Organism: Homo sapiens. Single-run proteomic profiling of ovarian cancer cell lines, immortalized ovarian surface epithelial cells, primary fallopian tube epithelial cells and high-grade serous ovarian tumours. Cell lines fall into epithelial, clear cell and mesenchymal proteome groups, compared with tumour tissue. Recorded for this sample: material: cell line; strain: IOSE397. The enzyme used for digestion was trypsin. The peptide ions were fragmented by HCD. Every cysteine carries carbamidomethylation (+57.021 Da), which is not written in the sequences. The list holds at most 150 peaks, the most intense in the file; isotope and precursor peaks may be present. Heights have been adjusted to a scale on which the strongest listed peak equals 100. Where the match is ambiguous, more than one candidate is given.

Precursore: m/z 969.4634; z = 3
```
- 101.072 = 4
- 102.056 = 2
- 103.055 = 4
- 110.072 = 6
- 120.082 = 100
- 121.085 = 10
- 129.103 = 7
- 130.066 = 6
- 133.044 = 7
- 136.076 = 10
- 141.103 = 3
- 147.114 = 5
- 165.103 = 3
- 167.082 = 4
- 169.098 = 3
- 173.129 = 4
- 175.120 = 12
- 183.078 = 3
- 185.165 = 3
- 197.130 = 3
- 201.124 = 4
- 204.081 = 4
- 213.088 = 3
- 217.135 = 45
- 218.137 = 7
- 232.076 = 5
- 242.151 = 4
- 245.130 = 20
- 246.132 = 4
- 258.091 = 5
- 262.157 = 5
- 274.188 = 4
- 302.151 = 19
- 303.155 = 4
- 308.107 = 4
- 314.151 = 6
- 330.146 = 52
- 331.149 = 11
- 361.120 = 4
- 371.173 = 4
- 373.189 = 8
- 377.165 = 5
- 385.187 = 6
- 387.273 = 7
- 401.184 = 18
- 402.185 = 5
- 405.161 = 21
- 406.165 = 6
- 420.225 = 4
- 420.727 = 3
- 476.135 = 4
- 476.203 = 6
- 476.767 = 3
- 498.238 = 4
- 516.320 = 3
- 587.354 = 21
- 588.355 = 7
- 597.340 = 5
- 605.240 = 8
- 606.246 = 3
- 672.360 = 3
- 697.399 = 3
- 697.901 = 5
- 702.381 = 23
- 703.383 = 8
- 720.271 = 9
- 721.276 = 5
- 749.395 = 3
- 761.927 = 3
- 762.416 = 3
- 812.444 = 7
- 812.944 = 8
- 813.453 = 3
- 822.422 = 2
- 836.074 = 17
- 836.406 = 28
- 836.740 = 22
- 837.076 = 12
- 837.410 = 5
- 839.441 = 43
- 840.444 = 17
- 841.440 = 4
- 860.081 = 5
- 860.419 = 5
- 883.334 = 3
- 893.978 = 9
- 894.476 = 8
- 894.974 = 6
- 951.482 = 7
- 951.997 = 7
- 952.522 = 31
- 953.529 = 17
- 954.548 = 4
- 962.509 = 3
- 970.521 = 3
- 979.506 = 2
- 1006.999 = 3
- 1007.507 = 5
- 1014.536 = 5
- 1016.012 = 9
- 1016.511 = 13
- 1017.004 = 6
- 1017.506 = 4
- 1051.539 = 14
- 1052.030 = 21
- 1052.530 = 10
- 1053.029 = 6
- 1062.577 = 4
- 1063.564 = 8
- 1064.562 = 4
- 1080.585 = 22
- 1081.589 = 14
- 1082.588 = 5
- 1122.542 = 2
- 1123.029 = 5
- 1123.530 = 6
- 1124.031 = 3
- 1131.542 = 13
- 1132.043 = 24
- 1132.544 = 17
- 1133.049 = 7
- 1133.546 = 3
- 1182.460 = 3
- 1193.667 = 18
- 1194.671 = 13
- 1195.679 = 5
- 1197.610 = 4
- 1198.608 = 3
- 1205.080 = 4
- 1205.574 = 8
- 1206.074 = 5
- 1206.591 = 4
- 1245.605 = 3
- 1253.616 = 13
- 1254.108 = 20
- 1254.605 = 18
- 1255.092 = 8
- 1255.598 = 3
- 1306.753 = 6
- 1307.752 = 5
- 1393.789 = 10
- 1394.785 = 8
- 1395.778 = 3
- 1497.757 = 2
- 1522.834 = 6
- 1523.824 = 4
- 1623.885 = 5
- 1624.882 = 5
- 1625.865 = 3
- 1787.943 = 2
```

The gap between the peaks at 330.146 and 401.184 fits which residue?
Measured gap 71.038 versus residue mass 71.037: a match to alanine (A).

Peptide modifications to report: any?
Yes, it has cyclisation to pyroglutamate on the N-terminus.

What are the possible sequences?
[Gln->pyro-Glu]-QAFAPFCAEDYTESLLQLHDAEIVR
Match probability: 0.99

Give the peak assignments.
175.120 y(1); 274.188 y(2); 387.273 y(3); 516.320 y(4); 587.354 y(5); 702.381 y(6); 839.441 y(7); 420.225 y(7)++; 952.522 y(8); 476.767 y(8)++; 1080.585 y(9); 1193.667 y(10); 597.340 y(10)++; 1306.753 y(11); 1393.789 y(12); 697.399 y(12)++; 1522.834 y(13); 761.927 y(13)++; 1623.885 y(14); 812.444 y(14)++; 893.978 y(15)++; 951.482 y(16)++; 1016.012 y(17)++; 1051.539 y(18)++; 1131.542 y(19)++; 1205.080 y(20)++; 1253.616 y(21)++; 183.078 b(2); 330.146 b(3); 401.184 b(4); 498.238 b(5); 822.422 y(7)-NH3; 1062.577 y(9)-H2O; 1063.564 y(9)-NH3; 1006.999 y(17)-H2O++; 1007.507 y(17)-NH3++; 1122.542 y(19)-H2O++; 1123.029 y(19)-NH3++; 302.151 a(3); 373.189 a(4); 141.103 int(AP-CO); 169.098 int(AP); 173.129 int(SL-CO); 201.124 int(SL); 204.081 int(CA-CO); 217.135 int(PF-CO); 232.076 int(CA); 242.151 int(LQ); 245.130 int(PF); 308.107 int(FC); 361.120 int(CAE); 405.161 int(PFC); 476.203 int(APFC); 605.240 int(PFCAE); 720.271 int(PFCAED); 101.072 imm Q; 102.056 imm E; 110.072 imm H; 120.082 imm F; 133.044 imm C(cam); 136.076 imm Y; 121.085 imm F M+1; 218.137 int(PF-CO) M+1; 246.132 int(PF) M+1; 303.155 a(3) M+1; 331.149 b(3) M+1; 402.185 b(4) M+1; 406.165 int(PFC) M+1; 420.727 y(7)++ M+1; 588.355 y(5) M+1; 606.246 int(PFCAE) M+1; 697.901 y(12)++ M+1; 703.383 y(6) M+1; 721.276 int(PFCAED) M+1; 812.944 y(14)++ M+1; 840.444 y(7) M+1; 841.440 y(7) M+2; 894.476 y(15)++ M+1; 894.974 y(15)++ M+2; 953.529 y(8) M+1; 1016.511 y(17)++ M+1; 1017.004 y(17)++ M+2; 1017.506 y(17)++ M+3; 1064.562 y(9)-NH3 M+1; 1081.589 y(9) M+1; 1082.588 y(9) M+2; 1123.530 y(19)-NH3++ M+1; 1124.031 y(19)-NH3++ M+2; 1132.043 y(19)++ M+1; 1132.544 y(19)++ M+2; 1133.049 y(19)++ M+3; 1194.671 y(10) M+1; 1195.679 y(10) M+2; 1205.574 y(20)++ M+1; 1206.074 y(20)++ M+2; 1254.108 y(21)++ M+1; 1254.605 y(21)++ M+2; 1307.752 y(11) M+1; 1394.785 y(12) M+1; 1395.778 y(12) M+2; 1523.824 y(13) M+1; 1624.882 y(14) M+1

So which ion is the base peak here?
Peak at m/z 120.082, assigned imm F: the immonium ion of phenylalanine.